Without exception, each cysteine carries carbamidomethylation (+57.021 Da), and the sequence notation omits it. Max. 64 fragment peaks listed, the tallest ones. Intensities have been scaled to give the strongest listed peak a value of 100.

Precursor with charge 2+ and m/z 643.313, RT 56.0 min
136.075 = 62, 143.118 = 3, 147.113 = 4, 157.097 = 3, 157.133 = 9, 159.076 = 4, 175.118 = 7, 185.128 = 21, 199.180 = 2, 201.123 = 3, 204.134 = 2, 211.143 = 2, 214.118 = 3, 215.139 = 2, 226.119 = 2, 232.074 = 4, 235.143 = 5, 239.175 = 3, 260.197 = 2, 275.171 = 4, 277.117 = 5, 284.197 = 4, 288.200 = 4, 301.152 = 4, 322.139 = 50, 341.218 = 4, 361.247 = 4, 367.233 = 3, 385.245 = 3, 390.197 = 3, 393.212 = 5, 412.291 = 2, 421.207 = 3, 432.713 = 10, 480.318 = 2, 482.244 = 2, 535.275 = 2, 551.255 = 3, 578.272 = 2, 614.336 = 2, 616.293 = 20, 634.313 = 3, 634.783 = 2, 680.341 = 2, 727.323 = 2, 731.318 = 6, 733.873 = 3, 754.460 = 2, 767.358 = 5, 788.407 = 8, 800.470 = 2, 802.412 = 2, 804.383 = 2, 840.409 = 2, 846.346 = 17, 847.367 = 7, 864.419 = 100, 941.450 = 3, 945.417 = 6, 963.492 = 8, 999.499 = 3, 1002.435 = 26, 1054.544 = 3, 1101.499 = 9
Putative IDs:
1) LAVGVDDPEDAGK (prob. 99%)
Formula: C54H88N14O22
Backbone bonds with an ion: 10 of 12
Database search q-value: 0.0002
From protein: Legumain (Lgmn, G3I1H5)
Residues: 21-33
Termini: one end was not made by the enzyme
Residues the ladder does not order: L1-A2, P8-E9
Peak assignments: y10+ at 1002.44, b2+ at 185.13, y6+ at 616.29, y8+ at 846.35, a2+ at 157.13, y11+ at 1101.50, y7+ at 731.32, y9+ at 945.42, b3+ at 284.20, b4+ at 341.22, y1+ at 147.11, y3+ at 275.17, y4+ at 390.20, y11++ at 551.26, p-H2O++ at 634.31, y2+ at 204.13

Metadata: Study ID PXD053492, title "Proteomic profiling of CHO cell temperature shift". Sample: Cricetulus griseus. Experimental condition: strain: CHO-K1 (monoclonal antibody producing); material: cells; medium: SFM-II; treatment: 37 °C (no shift). Digestion was done with trypsin. Spectra were acquired by HCD fragmentation; the instrument was Orbitrap Eclipse.